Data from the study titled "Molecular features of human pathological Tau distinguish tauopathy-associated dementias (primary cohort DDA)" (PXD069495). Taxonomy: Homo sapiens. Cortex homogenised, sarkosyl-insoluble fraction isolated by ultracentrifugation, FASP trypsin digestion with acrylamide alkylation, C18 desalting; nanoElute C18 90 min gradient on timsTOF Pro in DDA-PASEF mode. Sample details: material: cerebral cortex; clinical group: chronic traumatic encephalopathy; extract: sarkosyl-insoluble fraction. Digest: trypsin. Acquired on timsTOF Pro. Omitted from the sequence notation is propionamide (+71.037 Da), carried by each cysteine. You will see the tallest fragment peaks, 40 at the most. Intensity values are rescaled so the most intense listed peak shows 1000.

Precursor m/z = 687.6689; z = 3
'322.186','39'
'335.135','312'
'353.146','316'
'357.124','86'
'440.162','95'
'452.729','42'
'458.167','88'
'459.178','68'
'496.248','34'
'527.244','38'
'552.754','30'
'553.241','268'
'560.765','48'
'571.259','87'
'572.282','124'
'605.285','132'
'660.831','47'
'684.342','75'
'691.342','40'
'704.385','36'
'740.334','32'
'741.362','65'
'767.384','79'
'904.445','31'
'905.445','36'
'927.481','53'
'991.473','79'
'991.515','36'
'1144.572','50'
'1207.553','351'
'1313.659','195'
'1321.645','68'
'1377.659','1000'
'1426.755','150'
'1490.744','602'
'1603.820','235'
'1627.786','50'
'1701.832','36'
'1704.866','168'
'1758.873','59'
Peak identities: 322.186: y2; 357.124: b3; 440.162: b4-18; 452.729: y7^2+; 458.167: b4; 496.248: y8^2+; 553.241: b5-18; 560.765: y9^2+; 571.259: b5; 660.831: y11^2+; 684.342: b6; 741.362: b7; 767.384: y6; 904.445: y7; 905.445: y7 isotope; 927.481: y8-64; 991.473: y8; 1207.553: y10; 1313.659: y12-64; 1377.659: y12; 1490.744: y13; 1603.820: y14; 1704.866: y15
Candidate: [Gln->pyro-Glu]-QACTLLGISESHQM[Oxidation]GIFR [very high]
Monoisotopic mass: 2059.9819 Da; From protein: Unconventional myosin-Va (MYO5A, Q9Y4I1); Residues: 310-327; Order taken from the database: Q1-C3, Q13-I16, F17-R18